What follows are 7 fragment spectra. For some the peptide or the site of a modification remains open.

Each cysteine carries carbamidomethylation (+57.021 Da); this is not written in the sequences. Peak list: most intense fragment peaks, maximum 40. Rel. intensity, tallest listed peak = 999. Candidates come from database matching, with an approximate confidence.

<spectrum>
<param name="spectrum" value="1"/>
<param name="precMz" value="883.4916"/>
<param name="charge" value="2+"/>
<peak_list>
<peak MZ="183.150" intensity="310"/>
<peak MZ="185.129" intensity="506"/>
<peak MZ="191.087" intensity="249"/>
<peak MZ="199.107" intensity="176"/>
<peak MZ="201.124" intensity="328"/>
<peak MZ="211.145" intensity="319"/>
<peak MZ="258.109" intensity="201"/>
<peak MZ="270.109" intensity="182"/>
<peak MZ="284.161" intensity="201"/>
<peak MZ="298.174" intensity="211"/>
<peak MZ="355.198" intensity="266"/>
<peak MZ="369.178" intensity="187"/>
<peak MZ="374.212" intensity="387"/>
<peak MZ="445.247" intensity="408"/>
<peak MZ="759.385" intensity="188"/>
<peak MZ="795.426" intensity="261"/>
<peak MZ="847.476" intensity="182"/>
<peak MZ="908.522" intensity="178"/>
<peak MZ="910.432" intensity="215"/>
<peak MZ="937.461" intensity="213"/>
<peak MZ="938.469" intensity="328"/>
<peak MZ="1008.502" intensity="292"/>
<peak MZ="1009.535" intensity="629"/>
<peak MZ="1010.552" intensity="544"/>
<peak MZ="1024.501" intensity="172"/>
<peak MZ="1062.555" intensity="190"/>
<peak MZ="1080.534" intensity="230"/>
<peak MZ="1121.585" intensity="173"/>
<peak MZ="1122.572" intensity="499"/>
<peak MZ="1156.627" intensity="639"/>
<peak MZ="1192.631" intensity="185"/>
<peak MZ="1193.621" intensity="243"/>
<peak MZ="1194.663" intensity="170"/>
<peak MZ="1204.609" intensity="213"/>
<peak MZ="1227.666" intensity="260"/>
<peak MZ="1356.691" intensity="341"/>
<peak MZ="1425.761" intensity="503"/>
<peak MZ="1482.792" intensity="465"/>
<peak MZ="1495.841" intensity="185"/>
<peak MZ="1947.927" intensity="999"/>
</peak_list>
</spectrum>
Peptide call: AIVGPTAFTLYEVGTVK (prob. 0.90)
Monoisotopic mass: 1764.9662 Da | From protein: Diaminopimelate decarboxylase (lysA1, A0ABY3Z065) | Species: Streptomyces rimosus
Ion assignments: 1156.627: y10, 185.129: b2, 1425.761: y13, 1482.792: y14, 355.198: int VGPT, 795.426: y7, 1227.666: y11

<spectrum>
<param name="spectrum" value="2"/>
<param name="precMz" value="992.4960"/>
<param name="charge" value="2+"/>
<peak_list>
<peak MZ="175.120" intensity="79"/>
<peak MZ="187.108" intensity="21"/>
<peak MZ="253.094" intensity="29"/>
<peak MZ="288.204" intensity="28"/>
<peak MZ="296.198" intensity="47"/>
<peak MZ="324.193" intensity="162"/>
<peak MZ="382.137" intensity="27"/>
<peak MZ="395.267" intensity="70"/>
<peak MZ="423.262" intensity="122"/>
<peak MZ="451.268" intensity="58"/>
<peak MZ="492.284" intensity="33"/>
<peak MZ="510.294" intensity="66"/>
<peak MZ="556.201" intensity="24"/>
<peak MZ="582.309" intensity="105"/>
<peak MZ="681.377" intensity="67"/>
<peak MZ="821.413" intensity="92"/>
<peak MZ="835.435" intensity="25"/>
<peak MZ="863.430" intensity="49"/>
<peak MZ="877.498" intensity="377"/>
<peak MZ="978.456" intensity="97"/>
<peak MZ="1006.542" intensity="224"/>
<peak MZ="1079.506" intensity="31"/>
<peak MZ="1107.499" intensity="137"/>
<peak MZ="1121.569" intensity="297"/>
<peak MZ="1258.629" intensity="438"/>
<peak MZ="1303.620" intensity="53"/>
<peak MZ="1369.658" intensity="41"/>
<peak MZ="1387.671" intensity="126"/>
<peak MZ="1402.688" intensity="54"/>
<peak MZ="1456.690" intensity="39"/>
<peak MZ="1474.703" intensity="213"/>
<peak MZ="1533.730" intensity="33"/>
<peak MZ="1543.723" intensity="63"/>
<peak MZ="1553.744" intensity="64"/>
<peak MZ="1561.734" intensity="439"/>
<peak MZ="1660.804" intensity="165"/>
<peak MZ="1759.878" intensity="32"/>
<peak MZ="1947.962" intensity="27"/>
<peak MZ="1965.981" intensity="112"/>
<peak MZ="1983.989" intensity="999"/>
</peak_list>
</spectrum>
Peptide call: (pyro)-QLVVSSEHDEPVVMYLR (prob. 0.99)
Monoisotopic mass: 1982.9772 Da | From protein: DNA-directed RNA polymerase subunit alpha (rpoA, A0ABY3Z5Y0) | Species: Streptomyces rimosus
Ion assignments: 1983.989: precursor, 1561.734: y13, 1258.629: y10, 877.498: y7, 1121.569: y9, 1006.542: y8, 1474.703: y12, 1660.804: y14, 324.193: b3, 1107.499: b10, 1387.671: y11, 423.262: b4, 582.309: y4, 978.456: b9, 175.120: y1, 395.267: a4, 681.377: y5, 510.294: b5, 1543.723: y13-18, 451.268: y3, 1402.688: b13, 1303.620: b12, 863.430: b8, 296.198: a3, 1369.658: y11-18, 1456.690: y12-18, 1533.730: b14, 492.284: b5-18, 1759.878: y15, 1079.506: a10, 253.094: int HD, 288.204: y2, 382.137: int EHD, 835.435: a8, 187.108: int VS

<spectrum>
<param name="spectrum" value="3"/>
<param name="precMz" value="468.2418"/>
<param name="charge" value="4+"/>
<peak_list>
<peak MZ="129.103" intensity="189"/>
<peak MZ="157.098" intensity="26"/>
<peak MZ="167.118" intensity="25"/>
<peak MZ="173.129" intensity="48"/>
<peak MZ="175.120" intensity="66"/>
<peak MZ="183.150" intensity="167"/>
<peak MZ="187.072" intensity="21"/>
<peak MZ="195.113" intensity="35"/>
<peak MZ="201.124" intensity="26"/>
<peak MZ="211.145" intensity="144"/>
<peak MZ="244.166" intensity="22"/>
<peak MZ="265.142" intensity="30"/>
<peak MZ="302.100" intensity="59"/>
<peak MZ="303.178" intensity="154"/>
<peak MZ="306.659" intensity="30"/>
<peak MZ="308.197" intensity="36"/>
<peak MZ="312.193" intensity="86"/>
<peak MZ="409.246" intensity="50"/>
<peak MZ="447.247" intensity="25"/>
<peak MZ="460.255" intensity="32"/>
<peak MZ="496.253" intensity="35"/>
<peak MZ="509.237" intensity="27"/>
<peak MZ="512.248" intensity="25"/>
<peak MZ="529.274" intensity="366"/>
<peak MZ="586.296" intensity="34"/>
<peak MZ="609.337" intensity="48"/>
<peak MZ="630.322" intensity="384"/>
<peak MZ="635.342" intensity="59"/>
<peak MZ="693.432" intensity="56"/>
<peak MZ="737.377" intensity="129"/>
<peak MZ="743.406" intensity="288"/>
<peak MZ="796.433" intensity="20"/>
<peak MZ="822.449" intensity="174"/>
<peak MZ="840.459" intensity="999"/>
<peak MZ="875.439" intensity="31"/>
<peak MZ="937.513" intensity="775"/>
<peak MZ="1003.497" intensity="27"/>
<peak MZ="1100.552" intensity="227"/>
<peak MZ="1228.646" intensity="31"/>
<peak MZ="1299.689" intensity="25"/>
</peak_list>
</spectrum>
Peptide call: GVADDIAKPGAHELGYTR (prob. 0.90)
Monoisotopic mass: 1868.9381 Da | From protein: Thermostable monoacylglycerol lipase (SRIMR7_30395, A0ABY3Z827) | Species: Streptomyces rimosus
Ion assignments: 1100.552: y10, 129.103: a2, 175.120: y1, 609.337: y5, 496.253: y4, 1228.646: y11, 875.439: y7, 1003.497: y9, 157.098: b2, 1299.689: y12

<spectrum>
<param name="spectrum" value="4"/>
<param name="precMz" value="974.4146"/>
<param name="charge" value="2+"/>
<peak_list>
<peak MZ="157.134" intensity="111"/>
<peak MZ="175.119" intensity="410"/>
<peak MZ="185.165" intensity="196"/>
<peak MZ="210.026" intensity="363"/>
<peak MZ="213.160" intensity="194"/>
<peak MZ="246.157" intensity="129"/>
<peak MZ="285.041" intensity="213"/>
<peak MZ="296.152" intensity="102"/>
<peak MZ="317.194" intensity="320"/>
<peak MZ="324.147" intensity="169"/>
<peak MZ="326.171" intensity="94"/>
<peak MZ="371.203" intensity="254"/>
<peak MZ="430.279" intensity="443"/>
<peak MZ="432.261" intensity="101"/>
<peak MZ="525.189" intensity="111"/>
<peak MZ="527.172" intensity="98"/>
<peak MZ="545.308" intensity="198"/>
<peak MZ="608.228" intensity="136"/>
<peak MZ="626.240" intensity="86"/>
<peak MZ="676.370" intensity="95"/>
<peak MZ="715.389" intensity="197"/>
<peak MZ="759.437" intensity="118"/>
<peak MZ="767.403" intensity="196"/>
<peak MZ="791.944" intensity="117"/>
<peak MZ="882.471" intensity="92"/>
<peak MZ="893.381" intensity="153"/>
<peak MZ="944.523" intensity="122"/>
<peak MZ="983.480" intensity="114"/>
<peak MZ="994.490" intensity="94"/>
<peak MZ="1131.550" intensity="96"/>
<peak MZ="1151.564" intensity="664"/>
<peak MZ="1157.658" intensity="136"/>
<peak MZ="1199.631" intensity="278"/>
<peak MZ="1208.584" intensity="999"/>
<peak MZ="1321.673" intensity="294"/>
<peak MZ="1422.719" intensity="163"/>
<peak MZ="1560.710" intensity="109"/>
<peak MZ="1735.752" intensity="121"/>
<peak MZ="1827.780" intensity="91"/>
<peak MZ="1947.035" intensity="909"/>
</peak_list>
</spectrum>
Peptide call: HWLGM(ox)LDADACDDGTVR (prob. 0.90)
Monoisotopic mass: 1946.8251 Da | From protein: SnoaL-like domain-containing protein (SRIMR7_02430, A0ABY3YUI3) | Species: Streptomyces rimosus
Ion assignments: 175.119: y1, 324.147: b2, 893.381: y8, 296.152: a2, 432.261: y4

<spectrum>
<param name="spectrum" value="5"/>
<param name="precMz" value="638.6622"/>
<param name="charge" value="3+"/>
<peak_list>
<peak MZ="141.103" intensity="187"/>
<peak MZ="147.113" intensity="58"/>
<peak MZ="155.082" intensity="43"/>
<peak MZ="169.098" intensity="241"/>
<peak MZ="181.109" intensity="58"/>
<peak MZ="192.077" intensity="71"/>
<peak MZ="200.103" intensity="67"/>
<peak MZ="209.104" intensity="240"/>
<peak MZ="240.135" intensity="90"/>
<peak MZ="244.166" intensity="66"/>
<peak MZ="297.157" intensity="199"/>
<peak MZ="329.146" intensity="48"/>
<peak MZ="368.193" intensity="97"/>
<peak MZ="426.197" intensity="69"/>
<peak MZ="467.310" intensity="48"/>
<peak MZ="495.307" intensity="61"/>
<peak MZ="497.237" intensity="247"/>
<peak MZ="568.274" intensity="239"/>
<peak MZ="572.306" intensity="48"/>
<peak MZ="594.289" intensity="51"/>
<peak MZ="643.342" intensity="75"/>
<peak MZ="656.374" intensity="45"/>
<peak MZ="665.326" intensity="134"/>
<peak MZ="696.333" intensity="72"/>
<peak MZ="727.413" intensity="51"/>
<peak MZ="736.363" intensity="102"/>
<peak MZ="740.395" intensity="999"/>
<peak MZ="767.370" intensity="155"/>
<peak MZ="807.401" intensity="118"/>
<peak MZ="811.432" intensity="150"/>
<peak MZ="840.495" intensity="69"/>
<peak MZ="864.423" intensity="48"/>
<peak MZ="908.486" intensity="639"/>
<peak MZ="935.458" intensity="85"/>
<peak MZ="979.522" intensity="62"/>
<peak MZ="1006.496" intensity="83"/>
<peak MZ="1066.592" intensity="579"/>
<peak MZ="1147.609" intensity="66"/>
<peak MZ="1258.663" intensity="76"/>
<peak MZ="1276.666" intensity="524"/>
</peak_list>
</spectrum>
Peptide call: GAAPAQAEAPAAPAPAQEAPK (prob. 0.99)
Monoisotopic mass: 1912.9643 Da | From protein: Dihydrolipoamide acetyltransferase component of pyruvate dehydrogenase complex (dlaT, A0ABY3Z7Y8) | Species: Streptomyces rimosus
Ion assignments: 740.395: y7, 908.486: y9, 497.237: int PAQAE, 169.098: int AP, 568.274: int PAQAEA, 297.157: b4, 141.103: int AP-28, 767.370: b9, 811.432: y8, 368.193: b5, 240.135: int AAP, 935.458: b11, 1006.496: b12, 643.342: y6, 696.333: b8, 426.197: int PAQE, 200.103: b3, 1147.609: y12, 244.166: y2, 979.522: y10, 147.113: y1, 594.289: int PAPAQE, 329.146: int QAE, 864.423: b10, 572.306: y5

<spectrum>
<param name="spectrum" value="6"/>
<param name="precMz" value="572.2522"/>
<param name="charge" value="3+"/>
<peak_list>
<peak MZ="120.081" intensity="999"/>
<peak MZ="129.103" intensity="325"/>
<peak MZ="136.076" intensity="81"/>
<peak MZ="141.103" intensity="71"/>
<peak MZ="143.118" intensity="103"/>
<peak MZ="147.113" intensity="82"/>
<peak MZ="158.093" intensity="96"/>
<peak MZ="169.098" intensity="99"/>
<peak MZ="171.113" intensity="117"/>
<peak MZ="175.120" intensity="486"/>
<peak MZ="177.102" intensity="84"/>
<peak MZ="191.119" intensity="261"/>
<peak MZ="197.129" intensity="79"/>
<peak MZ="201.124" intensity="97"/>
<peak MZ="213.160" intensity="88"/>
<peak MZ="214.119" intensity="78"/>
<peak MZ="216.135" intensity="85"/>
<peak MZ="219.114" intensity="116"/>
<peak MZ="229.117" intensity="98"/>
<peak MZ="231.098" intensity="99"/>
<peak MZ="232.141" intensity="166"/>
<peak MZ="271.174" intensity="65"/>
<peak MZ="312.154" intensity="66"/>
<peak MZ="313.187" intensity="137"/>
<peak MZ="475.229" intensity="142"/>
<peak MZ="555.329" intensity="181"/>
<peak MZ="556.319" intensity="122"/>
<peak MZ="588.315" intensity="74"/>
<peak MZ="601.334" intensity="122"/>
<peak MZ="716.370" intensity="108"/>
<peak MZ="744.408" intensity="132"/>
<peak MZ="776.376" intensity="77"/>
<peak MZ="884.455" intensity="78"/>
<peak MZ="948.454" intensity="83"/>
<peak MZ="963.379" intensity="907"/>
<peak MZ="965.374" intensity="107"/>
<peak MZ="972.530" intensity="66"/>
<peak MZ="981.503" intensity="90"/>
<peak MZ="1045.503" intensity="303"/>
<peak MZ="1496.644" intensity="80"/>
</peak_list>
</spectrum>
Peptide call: FAGFNSKPCACQDGR (prob. 0.90)
Monoisotopic mass: 1713.7352 Da | From protein: Methoxymalonate biosynthesis protein (SRIMR7_12715, A0ABY3YZ74) | Species: Streptomyces rimosus
Ion assignments: 120.081: imm. F, 963.379: y8, 175.120: y1, 191.119: a2, 232.141: y2, 475.229: y4, 313.187: int SKP, 219.114: b2, 158.093: y1-17, 216.135: int SK, 1496.644: y13

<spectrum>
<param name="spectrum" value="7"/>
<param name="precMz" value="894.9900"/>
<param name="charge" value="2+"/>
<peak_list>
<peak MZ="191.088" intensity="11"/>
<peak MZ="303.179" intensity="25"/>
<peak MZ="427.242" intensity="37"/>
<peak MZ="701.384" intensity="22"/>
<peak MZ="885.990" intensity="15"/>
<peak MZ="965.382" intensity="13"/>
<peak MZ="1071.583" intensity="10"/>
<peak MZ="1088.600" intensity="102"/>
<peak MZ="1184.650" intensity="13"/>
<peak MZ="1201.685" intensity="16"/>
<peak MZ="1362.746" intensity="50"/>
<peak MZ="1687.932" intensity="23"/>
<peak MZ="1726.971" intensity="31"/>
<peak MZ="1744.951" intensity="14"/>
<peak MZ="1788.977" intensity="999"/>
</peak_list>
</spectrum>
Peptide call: AAAGRPPVRPDLPAQATT (prob. 0.60)
Ion assignments: 1788.977: precursor, 1088.600: b11, 1362.746: y13, 427.242: b5, 701.384: y7, 1201.685: b12, 885.990: precursor-18(2+), 1184.650: b12-17, 1071.583: b11-17

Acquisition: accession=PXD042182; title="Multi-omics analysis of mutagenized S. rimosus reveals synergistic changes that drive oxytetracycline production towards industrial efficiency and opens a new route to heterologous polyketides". The analysed material came from Streptomyces rimosus subsp. rimosus. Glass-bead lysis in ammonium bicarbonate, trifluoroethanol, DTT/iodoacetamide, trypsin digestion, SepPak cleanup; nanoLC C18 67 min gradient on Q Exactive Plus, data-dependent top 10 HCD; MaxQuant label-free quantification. The proteins underwent trypsin digestion. Multiply charged fragments may be listed at their singly charged m/z, since the data were charge-deconvoluted.